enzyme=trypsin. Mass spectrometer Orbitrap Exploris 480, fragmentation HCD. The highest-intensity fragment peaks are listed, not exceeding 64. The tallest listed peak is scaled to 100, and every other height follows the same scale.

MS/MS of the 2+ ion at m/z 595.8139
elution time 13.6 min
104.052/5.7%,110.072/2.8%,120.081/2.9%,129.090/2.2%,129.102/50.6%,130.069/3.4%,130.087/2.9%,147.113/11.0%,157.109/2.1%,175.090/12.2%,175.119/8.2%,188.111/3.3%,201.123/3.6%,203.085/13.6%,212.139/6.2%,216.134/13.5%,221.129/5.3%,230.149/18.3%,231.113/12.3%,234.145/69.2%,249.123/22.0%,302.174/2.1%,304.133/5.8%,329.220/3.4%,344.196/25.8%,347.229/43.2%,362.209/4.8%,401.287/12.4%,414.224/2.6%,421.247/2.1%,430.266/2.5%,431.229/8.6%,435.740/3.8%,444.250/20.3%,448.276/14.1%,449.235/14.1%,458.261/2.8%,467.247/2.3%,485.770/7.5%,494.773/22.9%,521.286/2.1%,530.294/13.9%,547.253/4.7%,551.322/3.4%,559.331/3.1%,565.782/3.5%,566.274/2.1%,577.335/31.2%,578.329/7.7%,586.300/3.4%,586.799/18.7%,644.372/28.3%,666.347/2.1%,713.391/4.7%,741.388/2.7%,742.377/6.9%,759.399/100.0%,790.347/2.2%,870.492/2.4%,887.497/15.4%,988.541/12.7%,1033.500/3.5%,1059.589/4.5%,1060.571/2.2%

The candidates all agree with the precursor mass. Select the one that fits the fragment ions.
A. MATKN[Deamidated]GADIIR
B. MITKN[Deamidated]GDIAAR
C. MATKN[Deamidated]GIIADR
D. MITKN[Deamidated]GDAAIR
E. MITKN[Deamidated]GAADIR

The answer is MATKN[Deamidated]GADIIR, option A. Matches (b and y ions) = 14 for A, 3 for B, 12 for C, 3 for D and 3 for E.

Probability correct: 0.99
Assigned peaks: 175.119 [y1 +R], 401.287 [y3 +II], 644.372 [y6 +GAD], 759.399 [y7 +N[Deamidated]], 887.497 [y8 +K], 444.250 [y8²⁺], 988.541 [y9 +T], 494.773 [y9²⁺], 1059.589 [y10 +A], 530.294 [y10²⁺], 203.085 [b2 +MA], 304.133 [b3 +T], 547.253 [b5 +KN[Deamidated]], 790.347 [b8 +GAD], 157.109 [y1-H2O], 741.388 [y7-H2O], 742.377 [y7-NH3], 435.740 [y8-NH3²⁺], 485.770 [y9-H2O²⁺], 521.286 [y10-H2O²⁺], 175.090 [a2], 212.139 [int(TK-H2O)], 230.149 [int(TK)], 104.052 [Imm-M]